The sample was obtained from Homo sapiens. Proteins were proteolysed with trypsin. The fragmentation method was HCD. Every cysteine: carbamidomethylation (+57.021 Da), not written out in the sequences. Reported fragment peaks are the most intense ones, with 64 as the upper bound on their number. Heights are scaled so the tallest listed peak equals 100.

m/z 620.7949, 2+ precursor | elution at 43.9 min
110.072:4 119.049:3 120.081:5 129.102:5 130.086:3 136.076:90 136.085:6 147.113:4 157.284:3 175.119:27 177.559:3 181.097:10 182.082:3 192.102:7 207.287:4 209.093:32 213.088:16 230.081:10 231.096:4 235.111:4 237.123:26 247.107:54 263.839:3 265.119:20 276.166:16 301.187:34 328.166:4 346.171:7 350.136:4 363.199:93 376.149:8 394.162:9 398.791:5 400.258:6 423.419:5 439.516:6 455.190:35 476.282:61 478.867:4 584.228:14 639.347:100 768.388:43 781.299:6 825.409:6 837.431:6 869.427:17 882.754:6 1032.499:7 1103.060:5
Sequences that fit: {"(pyro)-QPYTEYISTR": "99%"}
Modified residues: cyclisation to pyroglutamate on the N-terminus; Error: -1.5 ppm; Bonds covered: 8 of 9; Stretches of unproven order: Q1-P2
Annotated peaks: imm. Y = 136.076, y1 = 175.119, a2 = 181.097, b2 = 209.093, int(TE-H2O) = 213.088, int(TE) = 231.096, int(YT-CO) = 237.123, int(YT-H2O) = 247.107, int(YT) = 265.119, y2 = 276.166, y3-NH3 = 346.171, y3 = 363.199, int(YTE-H2O) = 376.149, int(YTE) = 394.162, b4-H2O = 455.190, y4 = 476.282, b5-H2O = 584.228, y5 = 639.347, y6 = 768.388, y7 = 869.427, y8 = 1032.499